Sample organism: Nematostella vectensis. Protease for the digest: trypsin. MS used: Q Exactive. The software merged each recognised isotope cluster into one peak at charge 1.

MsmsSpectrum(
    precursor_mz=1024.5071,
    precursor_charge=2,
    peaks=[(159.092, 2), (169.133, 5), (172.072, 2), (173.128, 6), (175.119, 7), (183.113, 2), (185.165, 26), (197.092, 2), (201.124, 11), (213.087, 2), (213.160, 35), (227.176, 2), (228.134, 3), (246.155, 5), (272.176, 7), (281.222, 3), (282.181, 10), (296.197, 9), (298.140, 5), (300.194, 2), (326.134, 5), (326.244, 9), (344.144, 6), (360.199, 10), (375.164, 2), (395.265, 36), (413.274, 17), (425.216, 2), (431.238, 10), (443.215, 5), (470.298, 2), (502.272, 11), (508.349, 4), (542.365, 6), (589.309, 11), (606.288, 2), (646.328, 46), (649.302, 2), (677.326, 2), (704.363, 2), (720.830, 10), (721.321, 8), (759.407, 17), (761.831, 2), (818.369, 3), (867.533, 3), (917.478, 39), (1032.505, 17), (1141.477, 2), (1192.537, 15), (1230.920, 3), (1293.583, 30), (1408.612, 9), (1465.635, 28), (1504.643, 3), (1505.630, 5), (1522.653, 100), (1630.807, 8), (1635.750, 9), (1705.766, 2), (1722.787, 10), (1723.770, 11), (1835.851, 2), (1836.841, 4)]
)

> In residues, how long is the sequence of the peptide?
It contains 21 residues.

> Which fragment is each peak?
1522.653 [y(16)], 646.328 [y(7)], 917.478 [y(10)], 395.265 [b(4)-H2O], 213.160 [b(2)], 1293.583 [y(13)], 1465.635 [y(15)], 185.165 [a(2)], 1032.505 [y(11)], 413.274 [b(4)], 759.407 [y(8)], 1192.537 [y(12)], 589.309 [y(6)], 502.272 [y(5)], 201.124 [internal IS], 431.238 [y(4)], 1722.787 [y(18)], 360.199 [y(3)], 1408.612 [y(14)], 1635.750 [y(17)], 326.244 [b(3)], 175.119 [y(1)], 173.128 [internal IS-CO], 1505.630 [y(16)-NH3], 246.155 [y(2)], 508.349 [b(5)-H2O], 1836.841 [y(19)+i], 818.369 [y(17)(2+)], 228.134 [internal LGG], 1504.643 [y(16)-H2O], 761.831 [y(16)(2+)], 1835.851 [y(19)], 227.176 [internal II], 183.113 [internal IS-H2O]

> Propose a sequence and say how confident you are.
VIISLGGDTC[+57.0215]DGTLGSAANAR
Confidence: 99%

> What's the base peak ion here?
Identity of m/z 1522.653: y(16) - the last 16 residues (GGDTCDGTLGSAANAR), charge 1+.

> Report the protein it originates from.
chitinase (NEMVEDRAFT_v1g207312, A7S5Y6), residues 164 to 184.

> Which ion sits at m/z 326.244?
It is b(3) at m/z 326.244: the first 3 residues (VII), charge 1+.